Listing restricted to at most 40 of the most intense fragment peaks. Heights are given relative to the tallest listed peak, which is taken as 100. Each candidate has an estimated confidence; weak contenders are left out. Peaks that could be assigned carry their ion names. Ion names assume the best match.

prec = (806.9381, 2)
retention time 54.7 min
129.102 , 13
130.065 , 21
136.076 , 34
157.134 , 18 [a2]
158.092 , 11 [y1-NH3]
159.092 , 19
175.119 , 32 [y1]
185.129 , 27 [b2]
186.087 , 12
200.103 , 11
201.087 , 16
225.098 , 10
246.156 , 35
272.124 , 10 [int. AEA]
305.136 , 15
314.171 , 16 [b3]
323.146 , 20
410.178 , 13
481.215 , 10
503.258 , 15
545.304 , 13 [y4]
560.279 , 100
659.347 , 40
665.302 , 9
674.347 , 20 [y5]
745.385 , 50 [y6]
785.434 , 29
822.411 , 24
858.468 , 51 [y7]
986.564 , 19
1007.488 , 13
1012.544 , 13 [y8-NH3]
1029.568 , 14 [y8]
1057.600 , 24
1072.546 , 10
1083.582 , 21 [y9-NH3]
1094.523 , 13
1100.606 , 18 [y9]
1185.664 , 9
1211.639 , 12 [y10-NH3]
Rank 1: IAEAQAK(+43.01)LAEEQLR - highly likely
Mods: carbamylation on K7; Molecular formula: C68H117N21O24; Monoisotopic mass: 1611.8580 Da; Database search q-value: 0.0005; Neutral mass: 1611.862 Da; Residues whose order the peaks leave open: I1-A2, A4-Q5, E11-L13

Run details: organism=Homo sapiens. The sample: strain: SH-SY5Y; material: cells; genotype: stably expressing Tau minigene; treatment: GAPDH mRNA probe pull-down (control); extract: RNA antisense purification after UV crosslinking. Digestion enzyme: trypsin. MS/MS on Q Exactive HF, fragmentation by HCD.